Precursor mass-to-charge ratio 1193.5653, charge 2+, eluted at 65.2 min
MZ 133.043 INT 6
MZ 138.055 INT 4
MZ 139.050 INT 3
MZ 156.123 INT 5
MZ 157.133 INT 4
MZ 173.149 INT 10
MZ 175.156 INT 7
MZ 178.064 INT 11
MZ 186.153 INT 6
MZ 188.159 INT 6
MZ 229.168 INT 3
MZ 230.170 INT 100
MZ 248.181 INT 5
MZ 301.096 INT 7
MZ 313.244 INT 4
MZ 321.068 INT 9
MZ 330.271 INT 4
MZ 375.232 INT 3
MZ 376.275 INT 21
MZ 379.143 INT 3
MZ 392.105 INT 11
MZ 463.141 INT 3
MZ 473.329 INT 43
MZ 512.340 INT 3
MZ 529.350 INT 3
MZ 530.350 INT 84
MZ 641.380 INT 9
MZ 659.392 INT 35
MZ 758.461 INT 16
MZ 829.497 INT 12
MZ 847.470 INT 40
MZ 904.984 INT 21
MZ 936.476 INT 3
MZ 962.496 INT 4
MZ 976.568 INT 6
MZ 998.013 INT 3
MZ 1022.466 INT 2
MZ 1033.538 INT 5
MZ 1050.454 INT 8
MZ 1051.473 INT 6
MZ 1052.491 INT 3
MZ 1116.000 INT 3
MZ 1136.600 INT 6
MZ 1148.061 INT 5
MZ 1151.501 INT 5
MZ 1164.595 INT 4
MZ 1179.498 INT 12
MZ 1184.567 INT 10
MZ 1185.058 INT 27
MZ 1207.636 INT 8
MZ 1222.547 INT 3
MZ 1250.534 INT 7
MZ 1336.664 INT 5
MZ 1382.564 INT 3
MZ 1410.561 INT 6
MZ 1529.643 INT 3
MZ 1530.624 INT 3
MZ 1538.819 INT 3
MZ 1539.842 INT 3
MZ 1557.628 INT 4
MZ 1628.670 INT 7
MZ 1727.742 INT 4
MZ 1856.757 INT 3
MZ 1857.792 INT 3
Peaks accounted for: 376.275 is y1, 473.329 is y2, 530.350 is y3, 659.392 is y4, 758.461 is y5, 829.497 is y6, 976.568 is y7, 1136.600 is y8, 1207.636 is y9, 847.470 is y11++, 904.984 is y12++, 962.496 is y13++, 998.013 is y14++, 1033.538 is y15++, 321.068 is b2, 392.105 is b3, 463.141 is b4, 1050.454 is b7, 1179.498 is b8, 1250.534 is b9, 1410.561 is b10, 1557.628 is b11, 1628.670 is b12, 1727.742 is b13, 512.340 is y3-H2O, 641.380 is y4-H2O, 133.043 is a1, 1022.466 is a7, 1151.501 is a8, 1222.547 is a9, 1382.564 is a10, 1529.643 is a11, 1184.567 is prec-H2O++, 1185.058 is prec-NH3++, 379.143 is internal-AC(+57.02)F, 230.170 is tag ion
Possible sequences:
#1 C(+57.02)C(+57.02)AADDK(+229.16)EAC(+57.02)FAVEGPK(+229.16) (high, 99%)
Mods: carbamidomethylation on C1, carbamidomethylation on C2, a TMT 6/10/11-plex tag on K7, carbamidomethylation on C10 and a TMT 6/10/11-plex tag on K17
Molecular formula: C94[13C]8H162N24[15N]2O33S3
Calculated mass: 2385.1169 Da
Error: -0.4 ppm
Cleavages seen: 15 of 16
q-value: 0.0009
From protein: Albumin (ALB, P02769)
Protein positions: 581-597
Measured neutral mass: 2385.116 Da
Stretches of unproven order: none

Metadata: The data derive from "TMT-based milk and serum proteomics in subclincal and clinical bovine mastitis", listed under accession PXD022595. Taxonomy: Bos taurus. Sample conditions: material: serum. Proteins were proteolysed with trypsin. Data were collected on Q Exactive.